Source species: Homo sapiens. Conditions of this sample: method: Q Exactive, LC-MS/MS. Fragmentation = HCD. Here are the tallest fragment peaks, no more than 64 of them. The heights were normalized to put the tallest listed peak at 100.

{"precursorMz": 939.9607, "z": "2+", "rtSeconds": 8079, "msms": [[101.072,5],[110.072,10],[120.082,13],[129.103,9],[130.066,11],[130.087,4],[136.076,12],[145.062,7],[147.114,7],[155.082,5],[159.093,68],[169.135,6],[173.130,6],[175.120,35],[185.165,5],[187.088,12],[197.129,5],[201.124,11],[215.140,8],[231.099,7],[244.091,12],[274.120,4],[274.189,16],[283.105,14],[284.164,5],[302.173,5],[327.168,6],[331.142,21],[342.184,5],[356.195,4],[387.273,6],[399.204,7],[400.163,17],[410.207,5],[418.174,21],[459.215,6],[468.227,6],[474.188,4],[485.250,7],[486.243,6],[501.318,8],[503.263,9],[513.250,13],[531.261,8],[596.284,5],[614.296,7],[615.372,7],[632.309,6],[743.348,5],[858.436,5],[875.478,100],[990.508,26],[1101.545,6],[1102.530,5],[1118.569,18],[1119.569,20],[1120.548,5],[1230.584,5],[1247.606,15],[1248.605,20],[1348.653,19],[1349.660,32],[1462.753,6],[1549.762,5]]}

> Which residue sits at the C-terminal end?
R, arginine.

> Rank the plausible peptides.
  SGWSLTEQDPYNNIVR [99%]

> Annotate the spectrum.
ion	m/z
imm. Q	101.072
imm. Y	136.076
b2	145.062
imm. W	159.093
internal SL-CO	173.130
y1	175.120
internal LT-H2O	197.129
internal SL	201.124
internal LT	215.140
internal TE	231.099
internal WS	274.120
y2	274.189
internal SLT-H2O	284.164
internal SLT	302.173
b3	331.142
y3	387.273
b4-H2O	400.163
b4	418.174
internal TEQD	474.188
y4	501.318
a5	503.263
b5-H2O	513.250
b5	531.261
b6-H2O	614.296
b6	632.309
b7-H2O	743.348
y7	875.478
y8	990.508
y9-NH3	1101.545
y9	1118.569
y9 iso1	1119.569
y10-NH3	1230.584
y10	1247.606
y10 iso1	1248.605
y11	1348.653

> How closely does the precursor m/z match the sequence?
The deviation from the calculated m/z of 939.9527 is +8.5 ppm.

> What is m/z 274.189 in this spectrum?
That's y2 at m/z 274.189, in other words the last 2 residues (VR), charge 1+.

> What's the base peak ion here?
The peak at m/z 875.478 is assigned to y7, which represents the last 7 residues (PYNNIVR), charge 1+.

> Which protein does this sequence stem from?
Methylmalonyl-CoA mutase, mitochondrial (MMUT, P22033), residues 354 to 369.